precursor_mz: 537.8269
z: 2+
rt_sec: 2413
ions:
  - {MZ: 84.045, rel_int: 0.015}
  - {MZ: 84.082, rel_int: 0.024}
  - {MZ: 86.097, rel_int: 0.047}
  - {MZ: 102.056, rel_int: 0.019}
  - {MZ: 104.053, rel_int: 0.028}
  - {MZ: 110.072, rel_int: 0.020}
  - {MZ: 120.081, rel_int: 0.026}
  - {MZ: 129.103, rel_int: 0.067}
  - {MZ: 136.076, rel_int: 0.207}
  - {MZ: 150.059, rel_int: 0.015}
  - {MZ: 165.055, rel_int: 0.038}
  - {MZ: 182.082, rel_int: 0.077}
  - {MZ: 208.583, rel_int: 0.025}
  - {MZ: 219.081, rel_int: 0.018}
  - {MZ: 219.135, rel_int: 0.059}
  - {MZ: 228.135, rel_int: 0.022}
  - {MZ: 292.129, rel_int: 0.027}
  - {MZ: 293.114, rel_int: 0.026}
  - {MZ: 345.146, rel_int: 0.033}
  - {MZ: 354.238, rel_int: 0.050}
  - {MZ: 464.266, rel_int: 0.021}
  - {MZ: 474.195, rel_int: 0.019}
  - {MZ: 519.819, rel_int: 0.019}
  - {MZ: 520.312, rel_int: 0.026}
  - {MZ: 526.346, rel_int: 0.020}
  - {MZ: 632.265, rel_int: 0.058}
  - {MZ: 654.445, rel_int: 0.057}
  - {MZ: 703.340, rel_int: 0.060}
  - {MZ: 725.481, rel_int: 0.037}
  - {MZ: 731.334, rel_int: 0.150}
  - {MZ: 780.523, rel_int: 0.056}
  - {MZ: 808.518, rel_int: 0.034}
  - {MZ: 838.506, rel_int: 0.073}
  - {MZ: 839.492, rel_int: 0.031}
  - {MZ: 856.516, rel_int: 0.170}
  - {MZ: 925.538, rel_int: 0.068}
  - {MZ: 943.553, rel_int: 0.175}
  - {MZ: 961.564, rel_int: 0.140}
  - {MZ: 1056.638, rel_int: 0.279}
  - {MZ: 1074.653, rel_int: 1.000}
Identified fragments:
m/z 219.135: y2 +SL
m/z 526.346: b4
m/z 654.445: b5 +K
m/z 725.481: b6 +A
m/z 856.516: b7 +M
m/z 943.553: b8 +S
m/z 354.238: b6-H2O++
m/z 838.506: b7-H2O
m/z 839.492: b7-NH3
m/z 925.538: b8-H2O
m/z 1074.653: precursor
m/z 84.045: Imm-Q-NH3
m/z 84.082: Imm-K-NH3
m/z 86.097: Imm-L/I
m/z 104.053: Imm-M
Peptide: QRKLKAMSL
Reliability: 98%
Other possibilities: none close
Molecular formula: C46H87N15O12S; Calculated mass: 1073.6379 Da; Precursor mass error: +1.2 ppm; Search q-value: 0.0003; Taxon: Homo sapiens; Residues the ladder does not order: Q1-L4

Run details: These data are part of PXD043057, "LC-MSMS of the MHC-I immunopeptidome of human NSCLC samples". The analysed material came from Homo sapiens. Conditions of this sample: material: lung tumor tissue; clinical group: non-small cell lung carcinoma; extract: MHC class I immunoprecipitation (W6/32), eluted peptides. Prep note: protease digestion skipped. Acquired on orbitrap.